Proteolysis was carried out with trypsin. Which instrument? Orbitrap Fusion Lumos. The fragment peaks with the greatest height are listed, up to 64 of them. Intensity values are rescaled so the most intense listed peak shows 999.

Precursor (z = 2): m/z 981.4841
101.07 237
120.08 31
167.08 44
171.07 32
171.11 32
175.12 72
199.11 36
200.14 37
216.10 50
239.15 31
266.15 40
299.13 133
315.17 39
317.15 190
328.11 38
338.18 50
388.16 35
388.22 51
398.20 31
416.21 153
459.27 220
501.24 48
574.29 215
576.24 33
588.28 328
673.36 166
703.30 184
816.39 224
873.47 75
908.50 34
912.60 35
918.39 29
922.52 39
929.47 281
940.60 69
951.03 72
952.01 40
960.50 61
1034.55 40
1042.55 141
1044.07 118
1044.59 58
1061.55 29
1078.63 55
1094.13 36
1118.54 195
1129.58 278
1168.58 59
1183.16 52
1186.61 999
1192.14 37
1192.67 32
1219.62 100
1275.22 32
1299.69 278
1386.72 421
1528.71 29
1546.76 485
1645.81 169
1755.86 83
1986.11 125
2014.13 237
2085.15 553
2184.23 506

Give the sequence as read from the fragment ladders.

The neutral mass of the precursor (m/z 981.4841, 2+) is 1960.954 Da.

Start at 19.018 (water plus a proton) and follow the y series from the C-terminus:
y1 175.12: +156.10 = R
y2 338.18: +163.06 = Y
y3 501.24: +163.06 = Y
y4 588.28: +87.04 = S
y5 703.30: +115.02 = D
y6 816.39: +113.09 = L/I
y7 929.47: +113.08 = L/I
y8 1042.55: +113.08 = L/I
y9 1129.58: +87.03 = S
y10 1186.61: +57.03 = G
y11 1299.69: +113.08 = L/I
y12 1386.72: +87.03 = S
y13 1546.76: +160.04 = C(+57.02)
y14 1645.81: +99.05 = V
From the end of the y ladder to the whole peptide (MH+): 316.15 = a gap consistent with C(+57.02) + R

b ladder from the N-terminus, baseline proton = 1.007:
b ion 317.15: +316.14 = a gap consistent with C(+57.02) + R
b ion 416.21: +99.06 = V
b ion 576.24: +160.03 = C(+57.02)

These singly charged ions give only part of the sequence: <316.14>VC[Carbamidomethyl]SLGSLLLDSYYR. L is written for L/I.

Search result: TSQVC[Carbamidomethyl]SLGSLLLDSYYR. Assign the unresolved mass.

316.14: TSQ, 316.138 by calculation
The peptide's calculated mass is 1960.956 Da.

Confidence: high, 99%
Fragment assignments: 175.12: y1 | 338.18: y2 | 501.24: y3 | 588.28: y4 | 703.30: y5 | 816.39: y6 | 929.47: y7 | 1042.55: y8 | 1129.58: y9 | 1186.61: y10 | 1299.69: y11 | 1386.72: y12 | 1546.76: y13 | 1645.81: y14 | 317.15: b3 | 416.21: b4 | 576.24: b5 | 1755.86: y15-H2O | 171.07: b2-H2O | 299.13: b3-H2O | 398.20: b4-H2O | 388.22: a4 | 171.11: int(LG) | 216.10: int(SQ) | 315.17: int(SQV) | 388.16: int(QVC[Carbamidomethyl]) | 101.07: immonium Q